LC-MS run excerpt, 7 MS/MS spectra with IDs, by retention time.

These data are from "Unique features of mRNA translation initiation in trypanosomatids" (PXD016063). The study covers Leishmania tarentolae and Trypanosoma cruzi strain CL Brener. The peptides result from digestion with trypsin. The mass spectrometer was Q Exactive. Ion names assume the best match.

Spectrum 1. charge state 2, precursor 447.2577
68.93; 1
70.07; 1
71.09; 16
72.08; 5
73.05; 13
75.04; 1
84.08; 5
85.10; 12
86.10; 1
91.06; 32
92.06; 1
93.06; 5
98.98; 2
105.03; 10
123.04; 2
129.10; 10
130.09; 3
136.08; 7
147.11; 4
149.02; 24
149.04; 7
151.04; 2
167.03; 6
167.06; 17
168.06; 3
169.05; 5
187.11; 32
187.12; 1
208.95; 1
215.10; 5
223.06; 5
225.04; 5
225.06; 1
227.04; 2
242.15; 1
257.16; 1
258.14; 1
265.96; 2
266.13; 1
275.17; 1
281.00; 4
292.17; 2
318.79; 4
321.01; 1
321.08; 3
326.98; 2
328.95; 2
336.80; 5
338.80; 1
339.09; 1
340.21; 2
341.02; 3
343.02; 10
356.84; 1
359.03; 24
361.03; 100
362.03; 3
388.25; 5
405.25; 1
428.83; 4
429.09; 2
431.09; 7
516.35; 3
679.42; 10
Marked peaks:
| m/z | ion |
|---|---|
| 147.11 | y1 |
| 275.17 | y2 |
| 388.25 | y3 |
| 516.35 | y4 |
| 679.42 | y5 |
| 340.21 | y5++ |
| 215.10 | b2 |
| 129.10 | y1-H2O |
| 130.09 | y1-NH3 |
| 257.16 | y2-H2O |
| 258.14 | y2-NH3 |
| 187.11 | a2 |
| 72.08 | Imm-V |
| 84.08 | Imm-K-NH3 |
| 86.10 | Imm-L/I |
| 136.08 | Imm-Y |
ID: DVYKLQK
Posterior probability: 0.98

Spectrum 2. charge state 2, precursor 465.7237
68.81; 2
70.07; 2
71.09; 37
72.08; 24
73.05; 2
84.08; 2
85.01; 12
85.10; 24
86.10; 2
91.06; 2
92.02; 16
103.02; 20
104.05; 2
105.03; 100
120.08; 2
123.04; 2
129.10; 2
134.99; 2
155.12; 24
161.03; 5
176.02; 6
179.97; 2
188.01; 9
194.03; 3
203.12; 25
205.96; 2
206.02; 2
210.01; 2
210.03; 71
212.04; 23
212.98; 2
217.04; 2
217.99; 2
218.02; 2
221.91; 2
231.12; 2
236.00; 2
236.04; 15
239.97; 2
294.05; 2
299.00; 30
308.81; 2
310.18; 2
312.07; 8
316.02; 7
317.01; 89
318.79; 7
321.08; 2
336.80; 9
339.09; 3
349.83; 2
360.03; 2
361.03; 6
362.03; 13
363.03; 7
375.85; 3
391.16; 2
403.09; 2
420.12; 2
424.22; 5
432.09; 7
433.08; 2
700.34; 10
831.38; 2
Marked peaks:
| m/z | ion |
|---|---|
| 310.18 | y2 |
| 424.22 | y3 |
| 700.34 | y5 |
| 831.38 | y6 |
| 231.12 | b2 |
| 129.10 | y1-H2O |
| 203.12 | a2 |
| 72.08 | Imm-V |
| 84.08 | Imm-K-NH3 |
| 104.05 | Imm-M |
| 120.08 | Imm-F |
ID: VMFENYK
Posterior probability: 0.90

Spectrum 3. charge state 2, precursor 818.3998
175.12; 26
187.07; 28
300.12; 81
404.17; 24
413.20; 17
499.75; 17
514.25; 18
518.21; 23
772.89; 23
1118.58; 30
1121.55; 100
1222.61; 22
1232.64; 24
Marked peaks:
| m/z | ion |
|---|---|
| 175.12 | y1 |
| 1118.58 | y9 |
| 1232.64 | y10 |
| 404.17 | b3 |
| 518.21 | b4 |
ID: SC[+57.0215]RNPETQLFVER
Posterior probability: 0.90

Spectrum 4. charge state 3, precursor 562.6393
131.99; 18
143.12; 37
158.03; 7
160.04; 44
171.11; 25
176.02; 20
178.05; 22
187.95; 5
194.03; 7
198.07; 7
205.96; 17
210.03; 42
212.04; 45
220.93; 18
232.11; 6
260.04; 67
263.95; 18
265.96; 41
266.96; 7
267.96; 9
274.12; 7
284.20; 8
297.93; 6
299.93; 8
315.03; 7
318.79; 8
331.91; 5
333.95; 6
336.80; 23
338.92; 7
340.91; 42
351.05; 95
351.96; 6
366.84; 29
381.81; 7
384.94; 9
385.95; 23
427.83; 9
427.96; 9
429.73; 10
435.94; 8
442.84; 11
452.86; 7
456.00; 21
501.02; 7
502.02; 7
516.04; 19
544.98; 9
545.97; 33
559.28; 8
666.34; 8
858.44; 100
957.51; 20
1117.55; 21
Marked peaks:
| m/z | ion |
|---|---|
| 858.44 | y7 |
| 429.73 | y7++ |
| 957.51 | y8 |
| 1117.55 | y9 |
| 559.28 | y9++ |
| 666.34 | y11++ |
| 171.11 | b2 |
| 284.20 | b3 |
| 143.12 | a2 |
ID: AVLATLC[+57.0215]VPNTNKER
Posterior probability: 0.90

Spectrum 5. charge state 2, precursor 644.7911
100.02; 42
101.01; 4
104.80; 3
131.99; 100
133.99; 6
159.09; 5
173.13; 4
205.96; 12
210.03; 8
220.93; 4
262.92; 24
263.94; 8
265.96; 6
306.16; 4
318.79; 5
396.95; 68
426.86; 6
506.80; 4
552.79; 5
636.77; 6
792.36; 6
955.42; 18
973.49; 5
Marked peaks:
| m/z | ion |
|---|---|
| 792.36 | y6 |
| 955.42 | y7 |
| 306.16 | a2 |
| 159.09 | Imm-W |
ID: WFYESHYTR
Posterior probability: 0.90

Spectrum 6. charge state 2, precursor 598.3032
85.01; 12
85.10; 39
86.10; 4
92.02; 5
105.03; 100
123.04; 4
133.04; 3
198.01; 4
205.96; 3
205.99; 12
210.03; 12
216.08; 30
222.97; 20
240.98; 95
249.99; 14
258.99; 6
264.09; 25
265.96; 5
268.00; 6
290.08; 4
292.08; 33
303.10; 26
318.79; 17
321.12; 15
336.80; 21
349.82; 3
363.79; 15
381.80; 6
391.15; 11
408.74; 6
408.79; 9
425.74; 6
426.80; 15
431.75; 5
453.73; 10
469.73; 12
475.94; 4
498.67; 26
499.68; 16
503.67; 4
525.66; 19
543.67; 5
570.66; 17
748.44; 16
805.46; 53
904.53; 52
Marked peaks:
| m/z | ion |
|---|---|
| 748.44 | y6 |
| 805.46 | y7 |
| 904.53 | y8 |
| 292.08 | b2 |
| 391.15 | b3 |
| 133.04 | a1 |
| 264.09 | a2 |
| 86.10 | Imm-L/I |
ID: C[+57.0215]MVGPLVYTR
Posterior probability: 0.90

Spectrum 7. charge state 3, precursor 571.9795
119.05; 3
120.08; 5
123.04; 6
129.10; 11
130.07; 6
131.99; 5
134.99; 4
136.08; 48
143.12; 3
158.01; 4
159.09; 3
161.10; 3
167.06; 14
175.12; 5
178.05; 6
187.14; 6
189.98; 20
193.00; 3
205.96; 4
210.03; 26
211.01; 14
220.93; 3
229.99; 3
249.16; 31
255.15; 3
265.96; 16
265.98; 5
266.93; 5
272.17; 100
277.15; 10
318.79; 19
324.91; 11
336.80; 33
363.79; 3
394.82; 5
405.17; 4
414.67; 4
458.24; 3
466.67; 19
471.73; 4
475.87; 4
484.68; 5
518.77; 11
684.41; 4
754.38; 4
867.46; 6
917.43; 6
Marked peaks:
| m/z | ion |
|---|---|
| 175.12 | y1 |
| 272.17 | y2 |
| 458.24 | y4 |
| 684.41 | y6 |
| 277.15 | b2 |
| 754.38 | b6 |
| 917.43 | b7 |
| 255.15 | y2-NH3 |
| 249.16 | a2 |
| 136.08 | Imm-Y |
ID: YLAYDKYLLIADPR
Posterior probability: 0.99